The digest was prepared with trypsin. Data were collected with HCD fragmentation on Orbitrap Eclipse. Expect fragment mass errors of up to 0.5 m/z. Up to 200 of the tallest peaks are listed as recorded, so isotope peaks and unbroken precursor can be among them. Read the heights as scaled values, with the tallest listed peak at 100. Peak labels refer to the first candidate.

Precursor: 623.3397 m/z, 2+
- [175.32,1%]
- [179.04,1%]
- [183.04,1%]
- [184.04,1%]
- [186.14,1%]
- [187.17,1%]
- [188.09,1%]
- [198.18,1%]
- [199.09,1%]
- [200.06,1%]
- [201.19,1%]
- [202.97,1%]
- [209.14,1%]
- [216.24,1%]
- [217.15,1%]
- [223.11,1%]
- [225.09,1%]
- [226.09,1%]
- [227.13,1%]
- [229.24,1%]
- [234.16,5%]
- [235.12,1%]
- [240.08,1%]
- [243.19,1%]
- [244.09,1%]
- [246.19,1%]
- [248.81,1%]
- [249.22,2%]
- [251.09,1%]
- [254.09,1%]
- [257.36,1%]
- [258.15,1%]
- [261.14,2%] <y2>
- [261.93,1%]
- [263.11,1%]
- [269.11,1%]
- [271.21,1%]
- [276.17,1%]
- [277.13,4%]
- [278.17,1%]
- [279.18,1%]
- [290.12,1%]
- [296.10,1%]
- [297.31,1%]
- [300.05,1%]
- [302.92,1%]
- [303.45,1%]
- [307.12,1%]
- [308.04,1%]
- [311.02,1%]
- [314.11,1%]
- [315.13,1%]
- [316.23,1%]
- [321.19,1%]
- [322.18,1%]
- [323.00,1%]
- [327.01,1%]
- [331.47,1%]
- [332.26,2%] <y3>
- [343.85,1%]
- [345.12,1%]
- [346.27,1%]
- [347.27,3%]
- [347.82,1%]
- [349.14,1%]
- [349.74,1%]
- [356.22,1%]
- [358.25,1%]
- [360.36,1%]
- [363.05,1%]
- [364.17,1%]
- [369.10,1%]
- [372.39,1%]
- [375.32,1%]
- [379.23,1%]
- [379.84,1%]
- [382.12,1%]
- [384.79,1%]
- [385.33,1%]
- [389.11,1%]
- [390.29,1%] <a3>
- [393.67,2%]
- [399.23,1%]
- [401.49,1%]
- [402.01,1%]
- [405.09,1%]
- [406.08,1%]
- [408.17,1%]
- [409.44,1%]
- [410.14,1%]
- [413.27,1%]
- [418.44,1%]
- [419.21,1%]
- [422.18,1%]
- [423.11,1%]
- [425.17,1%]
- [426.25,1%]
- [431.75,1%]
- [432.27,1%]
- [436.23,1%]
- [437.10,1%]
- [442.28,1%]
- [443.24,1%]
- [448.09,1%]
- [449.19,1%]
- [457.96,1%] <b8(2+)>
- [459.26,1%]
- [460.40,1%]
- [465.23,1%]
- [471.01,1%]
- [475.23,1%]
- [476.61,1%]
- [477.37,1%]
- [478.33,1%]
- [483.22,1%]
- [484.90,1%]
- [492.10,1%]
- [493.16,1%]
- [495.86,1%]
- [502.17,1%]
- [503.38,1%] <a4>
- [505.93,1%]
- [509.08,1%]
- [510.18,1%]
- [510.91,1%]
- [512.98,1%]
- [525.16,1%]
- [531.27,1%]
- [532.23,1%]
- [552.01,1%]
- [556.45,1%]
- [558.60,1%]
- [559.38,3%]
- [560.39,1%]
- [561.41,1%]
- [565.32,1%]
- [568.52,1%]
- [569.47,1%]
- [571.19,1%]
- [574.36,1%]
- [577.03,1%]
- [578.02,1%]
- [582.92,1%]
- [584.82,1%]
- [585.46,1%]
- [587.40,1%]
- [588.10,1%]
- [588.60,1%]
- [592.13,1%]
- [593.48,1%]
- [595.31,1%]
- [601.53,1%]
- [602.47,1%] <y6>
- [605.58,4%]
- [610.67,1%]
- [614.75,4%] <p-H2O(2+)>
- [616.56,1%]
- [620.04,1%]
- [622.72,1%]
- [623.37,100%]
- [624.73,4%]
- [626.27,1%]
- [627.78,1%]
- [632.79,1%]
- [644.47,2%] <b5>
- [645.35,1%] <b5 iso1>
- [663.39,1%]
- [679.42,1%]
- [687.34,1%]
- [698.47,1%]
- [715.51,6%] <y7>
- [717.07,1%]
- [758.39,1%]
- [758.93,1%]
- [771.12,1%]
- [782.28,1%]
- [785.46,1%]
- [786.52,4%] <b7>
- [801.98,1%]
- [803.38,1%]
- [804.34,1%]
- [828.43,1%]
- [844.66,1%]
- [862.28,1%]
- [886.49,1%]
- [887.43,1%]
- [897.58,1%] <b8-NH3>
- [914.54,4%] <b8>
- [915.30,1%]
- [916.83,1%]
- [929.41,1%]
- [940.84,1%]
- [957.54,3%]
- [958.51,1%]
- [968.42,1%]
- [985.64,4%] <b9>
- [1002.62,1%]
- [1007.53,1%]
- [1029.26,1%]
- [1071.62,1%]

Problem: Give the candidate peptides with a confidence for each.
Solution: RC[Carbamidomethyl]TLLAAQANK
Estimated confidence: very high

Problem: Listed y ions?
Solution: y2, y3, y6 and y7.